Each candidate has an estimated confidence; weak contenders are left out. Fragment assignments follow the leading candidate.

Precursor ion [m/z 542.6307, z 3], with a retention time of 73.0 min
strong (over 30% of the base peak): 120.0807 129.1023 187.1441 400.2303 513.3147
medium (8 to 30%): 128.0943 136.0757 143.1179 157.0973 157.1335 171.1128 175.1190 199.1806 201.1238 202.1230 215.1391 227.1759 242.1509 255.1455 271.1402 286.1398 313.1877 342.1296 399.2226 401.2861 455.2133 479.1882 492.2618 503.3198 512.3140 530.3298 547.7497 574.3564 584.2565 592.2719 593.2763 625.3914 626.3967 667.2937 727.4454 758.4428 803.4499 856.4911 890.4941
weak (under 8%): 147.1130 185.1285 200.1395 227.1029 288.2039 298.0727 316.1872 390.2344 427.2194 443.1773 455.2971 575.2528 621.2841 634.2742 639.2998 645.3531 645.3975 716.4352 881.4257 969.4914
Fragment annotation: 175.12 y1 +R | 400.23 y4 +GAP | 513.31 y5 +L | 626.40 y6 +L | 727.45 y7 +T | 856.49 y8 +E | 215.14 b2 +TL | 316.19 b3 +T | 255.15 y2-NH3 | 639.30 b6-H2O | 881.43 b8-H2O | 187.14 a2 | 242.15 LGA internal | 342.13 PED internal | 443.18 TPED internal | 455.21 PEDI internal | 584.26 PEDIE internal
First choice: TLTPEDIETLLGAPR
Confidence: confident, 99%
Alternative assignments: -
Mods: none
Elemental formula: C71H120N18O25
Theoretical neutral mass: 1624.8672 Da
Mass error: +1.9 ppm
Order taken from the database: T1-L2, P4-I7, G12-P14

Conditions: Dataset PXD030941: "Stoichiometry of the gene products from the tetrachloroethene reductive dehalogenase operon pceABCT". Sample source (organism): Dehalobacter restrictus. Digestion: trypsin. Fragment spectra were generated by HCD and measured on Orbitrap Exploris 480.